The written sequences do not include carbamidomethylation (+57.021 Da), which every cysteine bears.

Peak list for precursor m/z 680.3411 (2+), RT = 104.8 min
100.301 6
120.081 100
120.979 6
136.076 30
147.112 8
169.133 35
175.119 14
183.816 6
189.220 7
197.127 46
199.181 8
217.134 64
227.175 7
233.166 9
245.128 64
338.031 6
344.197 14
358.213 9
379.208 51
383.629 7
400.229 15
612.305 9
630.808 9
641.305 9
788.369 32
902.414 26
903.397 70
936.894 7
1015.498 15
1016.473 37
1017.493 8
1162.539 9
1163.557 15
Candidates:
1. VPFLN[Deamidated]FFDGFR [0.50]
2. VPFIN[Deamidated]FFDGFR [0.50]
I/L variants: identical fragment masses.
Peak assignments for the leading candidate:
- 120.081: F immonium
- 903.397: y7
- 217.134: int. PF-CO
- 245.128: int. PF
- 379.208: y3
- 197.127: b2
- 1016.473: y8
- 169.133: a2
- 788.369: y6
- 1163.557: y9
- 344.197: b3
- 175.119: y1
- 630.808: y10++
- 641.305: y5
- 358.213: int. PFL

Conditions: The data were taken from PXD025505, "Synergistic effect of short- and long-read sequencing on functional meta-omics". Peptides were generated by digestion with trypsin. Spectrometer: Q Exactive HF.